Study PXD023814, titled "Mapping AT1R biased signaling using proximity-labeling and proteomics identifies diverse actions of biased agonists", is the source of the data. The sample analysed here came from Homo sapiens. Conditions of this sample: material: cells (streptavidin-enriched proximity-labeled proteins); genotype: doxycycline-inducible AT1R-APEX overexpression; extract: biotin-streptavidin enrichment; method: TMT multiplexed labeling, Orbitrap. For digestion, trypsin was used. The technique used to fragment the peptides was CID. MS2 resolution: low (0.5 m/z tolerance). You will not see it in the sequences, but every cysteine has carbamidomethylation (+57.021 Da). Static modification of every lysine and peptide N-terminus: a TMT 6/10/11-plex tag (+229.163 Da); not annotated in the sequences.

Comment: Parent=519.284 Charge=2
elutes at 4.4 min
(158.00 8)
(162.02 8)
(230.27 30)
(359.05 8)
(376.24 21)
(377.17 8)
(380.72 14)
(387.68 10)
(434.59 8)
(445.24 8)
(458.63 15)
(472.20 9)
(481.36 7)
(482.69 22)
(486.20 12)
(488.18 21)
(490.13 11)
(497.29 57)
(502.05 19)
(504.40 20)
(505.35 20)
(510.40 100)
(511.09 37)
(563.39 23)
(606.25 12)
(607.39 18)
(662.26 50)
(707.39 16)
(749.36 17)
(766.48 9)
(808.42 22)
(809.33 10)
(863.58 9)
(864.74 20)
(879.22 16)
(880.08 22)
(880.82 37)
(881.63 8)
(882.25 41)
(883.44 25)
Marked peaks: y3 at 376.24 | y5 at 606.25 | y6 at 707.39 | b3 at 563.39 | b4 at 662.26 | b5 at 749.36 | b6 at 863.58 | y1-NH3 at 158.00 | precursor-H2O++ at 510.40 | precursor-NH3++ at 511.09
Likeliest peptide: TTMVSNR (confidence 99%)
Modifications: only the fixed ones
Chemical formula: C39[13C]4H77N12[15N]O14S
Monoisotopic mass: 1036.5538 Da
Backbone bonds with an ion: 6 of 6
Protein: Tyrosine-protein phosphatase non-receptor type 13 (PTPN13, Q12923)
Location: 2330-2336
Species: Homo sapiens
Observed mass: 1036.553 Da